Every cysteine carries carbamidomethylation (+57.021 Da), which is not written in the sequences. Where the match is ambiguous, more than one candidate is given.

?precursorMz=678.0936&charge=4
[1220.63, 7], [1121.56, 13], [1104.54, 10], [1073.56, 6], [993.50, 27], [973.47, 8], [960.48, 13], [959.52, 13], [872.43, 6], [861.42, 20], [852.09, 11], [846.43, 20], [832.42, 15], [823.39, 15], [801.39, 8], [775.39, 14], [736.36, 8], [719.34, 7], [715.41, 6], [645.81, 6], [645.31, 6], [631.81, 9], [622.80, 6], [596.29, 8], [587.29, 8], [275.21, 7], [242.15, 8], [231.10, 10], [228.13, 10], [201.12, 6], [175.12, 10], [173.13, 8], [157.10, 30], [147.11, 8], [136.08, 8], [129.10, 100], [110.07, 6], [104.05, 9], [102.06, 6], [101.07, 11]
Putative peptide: GVATNPHVQAAATEAAVQGISGAMSDKK (fairly confident, 90%)
Chemical formula: C113H189N35O40S; Precursor error: -3.6 ppm; Explained intensity: 64%; Backbone bonds with an ion: 10 of 27; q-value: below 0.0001; Observed mass: 2708.345 Da; Residues whose order the peaks leave open: G1-V2, T4-A11, A12-A16, G19-I20, G22-D26
Annotation:
y1 147.11
y2 275.21
y7 736.36
y8 823.39
y10 993.50
y11 1121.56
y12 1220.63
y17 2+ 832.42
b2 157.10
b3 228.13
y7-NH3 719.34
y11-NH3 1104.54
a2 129.10
internal IS-CO 173.13
internal IS 201.12
internal TE 231.10
internal AAV 242.15
imm Q 101.07
imm E 102.06
imm M 104.05
imm H 110.07

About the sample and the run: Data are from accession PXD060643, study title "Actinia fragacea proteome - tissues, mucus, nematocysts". The sample is from Actinia fragacea. Experimental condition: material: nematocysts; extract: SDT buffer protein extract, trypsin digest. The protease used was trypsin. Acquisition was done on Q Exactive HF.